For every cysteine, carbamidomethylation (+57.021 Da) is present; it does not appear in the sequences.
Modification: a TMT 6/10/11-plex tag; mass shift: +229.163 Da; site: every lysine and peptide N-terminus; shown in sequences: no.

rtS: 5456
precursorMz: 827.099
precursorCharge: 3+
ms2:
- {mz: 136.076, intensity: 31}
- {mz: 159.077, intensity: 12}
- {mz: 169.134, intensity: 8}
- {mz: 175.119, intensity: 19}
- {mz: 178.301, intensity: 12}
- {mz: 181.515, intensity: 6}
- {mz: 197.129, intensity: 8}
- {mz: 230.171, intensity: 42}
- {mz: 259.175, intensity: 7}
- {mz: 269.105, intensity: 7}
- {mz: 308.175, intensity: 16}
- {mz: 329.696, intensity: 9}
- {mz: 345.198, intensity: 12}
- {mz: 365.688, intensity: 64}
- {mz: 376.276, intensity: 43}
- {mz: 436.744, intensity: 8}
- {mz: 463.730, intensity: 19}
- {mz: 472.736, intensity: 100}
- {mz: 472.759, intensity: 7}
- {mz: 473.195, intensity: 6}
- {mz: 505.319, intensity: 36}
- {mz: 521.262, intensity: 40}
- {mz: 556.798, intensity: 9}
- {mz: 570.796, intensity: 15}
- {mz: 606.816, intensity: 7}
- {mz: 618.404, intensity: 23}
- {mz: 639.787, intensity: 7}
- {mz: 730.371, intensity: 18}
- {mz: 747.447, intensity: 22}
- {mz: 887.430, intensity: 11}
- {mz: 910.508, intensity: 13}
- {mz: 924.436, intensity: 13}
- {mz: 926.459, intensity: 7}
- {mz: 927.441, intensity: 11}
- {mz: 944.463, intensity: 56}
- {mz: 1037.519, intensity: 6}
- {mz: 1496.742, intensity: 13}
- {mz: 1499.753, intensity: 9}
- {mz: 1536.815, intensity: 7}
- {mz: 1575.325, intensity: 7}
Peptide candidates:
  RNDDVDPVAASAEYELEK | 99%
Calculated mass: 2478.2644 Da
Share of listed intensity explained: 76%
Cleavages seen: 10 of 17
Organism: Mus musculus
Peak labels: 136.076 Imm-Y, 159.077 internal-AS, 169.134 internal-PV-CO, 197.129 internal-PV, 230.171 tag ion, 308.175 b3++, 365.688 b4++, 376.276 y1, 463.730 b6-H2O++, 472.736 b6++, 505.319 y2, 521.262 b7++, 570.796 b8++, 618.404 y3, 730.371 b4, 747.447 y4, 910.508 y5, 926.459 b6-H2O, 927.441 b6-NH3, 944.463 b6

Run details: The sample was obtained from Mus musculus. Experimental condition: material: spinal cord, Triton X-100 insoluble fraction; extract: 0.5% Triton X-100 insoluble fraction. Digestion of the proteins employed trypsin. Analysis was carried out on Orbitrap Fusion Lumos.